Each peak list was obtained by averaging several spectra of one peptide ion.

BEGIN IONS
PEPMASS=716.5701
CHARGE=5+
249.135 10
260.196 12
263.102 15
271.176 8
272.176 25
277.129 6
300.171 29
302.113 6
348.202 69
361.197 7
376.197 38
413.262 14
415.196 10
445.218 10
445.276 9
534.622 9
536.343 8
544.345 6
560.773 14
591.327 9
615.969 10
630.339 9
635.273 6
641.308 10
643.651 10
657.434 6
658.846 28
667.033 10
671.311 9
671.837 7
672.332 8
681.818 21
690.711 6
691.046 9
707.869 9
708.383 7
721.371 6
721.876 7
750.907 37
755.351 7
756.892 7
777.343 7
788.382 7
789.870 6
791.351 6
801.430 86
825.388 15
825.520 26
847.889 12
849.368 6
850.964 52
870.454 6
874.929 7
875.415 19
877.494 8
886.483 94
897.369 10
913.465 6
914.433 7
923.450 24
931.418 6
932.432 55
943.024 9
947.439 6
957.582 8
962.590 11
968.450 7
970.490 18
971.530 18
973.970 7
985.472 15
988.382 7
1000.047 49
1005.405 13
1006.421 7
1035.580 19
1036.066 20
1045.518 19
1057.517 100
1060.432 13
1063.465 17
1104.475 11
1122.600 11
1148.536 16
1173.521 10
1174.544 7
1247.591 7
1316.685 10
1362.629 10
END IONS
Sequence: IWDQQGKEYVDFAGGIAVTALGHC(cam)HPALVNALK
Confidence: confident, 99%
PTMs: carbamidomethylation on C24 | Formula: C162H248N44O46S | Share of listed intensity explained: 50% | Bonds covered: 23 of 32 | Source protein: Acetylornithine/succinyldiaminopimelate aminotransferase (argD, P18335) | Species: Escherichia coli
Matched peaks: {"260.196": "y2", "445.276": "y4", "544.345": "y5", "657.434": "y6", "825.520": "y8", "413.262": "y8 2+", "1122.600": "y10", "630.339": "y11 2+", "1316.685": "y12", "658.846": "y12 2+", "750.907": "y14 2+", "801.430": "y15 2+", "534.622": "y15 3+", "850.964": "y16 2+", "886.483": "y17 2+", "591.327": "y17 3+", "943.024": "y18 2+", "971.530": "y19 2+", "1000.047": "y20 2+", "667.033": "y20 3+", "690.711": "y21 3+", "300.171": "b2", "415.196": "b3", "671.311": "b5", "985.472": "b8", "1148.536": "b9", "1247.591": "b10", "1362.629": "b11", "681.818": "b11 2+", "755.351": "b12 2+", "847.889": "b15 2+", "1045.518": "b29 3+", "968.450": "b8-NH3", "272.176": "a2", "263.102": "DF internal", "302.113": "WD internal", "691.046": "y21 3+ isotope"}

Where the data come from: This sample is of Escherichia coli origin. Fragmentation type: HCD.